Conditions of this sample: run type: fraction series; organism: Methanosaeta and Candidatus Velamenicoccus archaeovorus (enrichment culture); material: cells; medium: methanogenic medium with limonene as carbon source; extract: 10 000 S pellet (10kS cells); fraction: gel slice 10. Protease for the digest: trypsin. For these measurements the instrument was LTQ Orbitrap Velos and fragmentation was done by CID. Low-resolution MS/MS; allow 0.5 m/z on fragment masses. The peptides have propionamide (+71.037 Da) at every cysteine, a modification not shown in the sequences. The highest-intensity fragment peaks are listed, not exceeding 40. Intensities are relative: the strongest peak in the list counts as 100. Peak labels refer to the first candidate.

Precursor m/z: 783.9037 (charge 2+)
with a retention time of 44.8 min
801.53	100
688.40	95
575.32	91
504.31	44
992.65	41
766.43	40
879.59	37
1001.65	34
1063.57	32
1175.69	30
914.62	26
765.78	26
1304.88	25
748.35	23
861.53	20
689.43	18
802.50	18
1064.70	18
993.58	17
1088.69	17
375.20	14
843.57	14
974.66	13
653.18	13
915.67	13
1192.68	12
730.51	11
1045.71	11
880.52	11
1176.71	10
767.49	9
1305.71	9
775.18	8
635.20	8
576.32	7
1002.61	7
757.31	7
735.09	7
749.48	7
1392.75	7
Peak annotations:
- y3, 375.20
- y4, 504.31
- y5, 575.32
- y6, 688.40
- y7, 801.53
- y8, 914.62
- y9, 1001.65
- y10, 1088.69
- y11, 1175.69
- y12, 1304.88
- b7, 766.43
- b8, 879.59
- b9, 992.65
- b10, 1063.57
- b11, 1192.68
- b13, 1392.75
- b6-H2O, 635.20
- b7-H2O, 748.35
- b8-H2O, 861.53
- b9-H2O, 974.66
- b10-H2O, 1045.71
- y12++ or b6, 653.18
- precursor-H2O++, 775.18
- y5 isotope, 576.32
- y6 isotope, 689.43
- b7-H2O isotope, 749.48
- b7 isotope, 767.49
- y7 isotope, 802.50
- b8 isotope, 880.52
- y8 isotope, 915.67
- b9 isotope, 993.58
- y9 isotope, 1002.61
- b10 isotope, 1064.70
- y11 isotope, 1176.71
- y12 isotope, 1305.71
Hits:
  VYESSSLIIAEEAR (99%)
Theoretical neutral mass: 1565.7937 Da
Backbone bonds with an ion: 11 of 13
Precursor neutral mass: 1565.793 Da
Order taken from the database: V1-Y2, E12-A13